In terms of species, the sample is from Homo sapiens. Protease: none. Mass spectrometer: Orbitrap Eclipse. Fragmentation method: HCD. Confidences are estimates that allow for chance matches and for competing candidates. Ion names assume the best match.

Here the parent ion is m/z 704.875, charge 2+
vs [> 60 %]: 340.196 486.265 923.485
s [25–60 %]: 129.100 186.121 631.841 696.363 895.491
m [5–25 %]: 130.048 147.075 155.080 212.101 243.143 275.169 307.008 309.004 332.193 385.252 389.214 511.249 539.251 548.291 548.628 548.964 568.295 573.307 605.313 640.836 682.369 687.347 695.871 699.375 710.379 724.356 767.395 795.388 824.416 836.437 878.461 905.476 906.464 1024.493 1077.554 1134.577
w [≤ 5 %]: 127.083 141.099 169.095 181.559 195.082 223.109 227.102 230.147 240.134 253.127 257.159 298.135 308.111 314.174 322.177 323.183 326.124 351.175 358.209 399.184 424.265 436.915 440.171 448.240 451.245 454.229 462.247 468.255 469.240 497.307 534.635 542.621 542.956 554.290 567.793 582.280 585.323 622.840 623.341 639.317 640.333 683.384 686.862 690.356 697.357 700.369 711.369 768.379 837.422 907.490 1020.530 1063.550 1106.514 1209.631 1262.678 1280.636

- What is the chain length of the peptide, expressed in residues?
  15 residues long.

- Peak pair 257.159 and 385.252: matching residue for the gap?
  Between the peaks lies a gap of 128.093, matching lysine (K), for which the residue mass is 128.095.

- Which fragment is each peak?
  130.048 (y(1)-NH3), 147.075 (y(1)), 155.080 (int(PG)), 186.121 (int(GK)), 212.101 (int(PGG)), 240.134 (b(3)-NH3), 243.143 (int(GKG)), 257.159 (b(3)), 275.169 (y(2)), 326.124 (int(GMH)), 332.193 (y(3)), 340.196 (int(PGGK)), 351.175 (int(HGGV)), 385.252 (b(4)), 389.214 (y(4)), 424.265 (b(5)-H2O), 462.247 (b(10)²⁺), 469.240 (y(5)-NH3), 486.265 (y(5)), 567.793 (b(13)²⁺), 568.295 (y(12)-NH3²⁺), 573.307 (b(6)), 605.313 (y(13)²⁺), 622.840 (b(14)-H2O²⁺), 623.341 (b(14)-NH3²⁺), 631.841 (b(14)²⁺), 640.836 (y(14)²⁺), 695.871 (precursor-H2O²⁺), 696.363 (precursor-NH3²⁺), 699.375 (y(8)), 710.379 (b(7)), 767.395 (b(8)), 824.416 (b(9)), 836.437 (y(9)), 895.491 (a(10)), 905.476 (b(10)-H2O), 906.464 (b(10)-NH3), 923.485 (b(10)), 1020.530 (b(11)), 1024.493 (y(11)), 1077.554 (b(12)), 1134.577 (b(13)), 1209.631 (y(13)), 1262.678 (b(14)), 1280.636 (y(14))

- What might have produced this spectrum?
  KAGKGMHGGVPGGKQ (confidence 99%)

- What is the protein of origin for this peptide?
  Extracellular glycoprotein lacritin (LACRT, Q9GZZ8), residues 101 to 115.

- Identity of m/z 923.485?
  m/z 923.485 = b(10); the first 10 residues (KAGKGMHGGV), charge 1+.

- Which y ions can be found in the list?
  y1, y2, y3, y4, y5, y8, y9, y11, y13 and y14.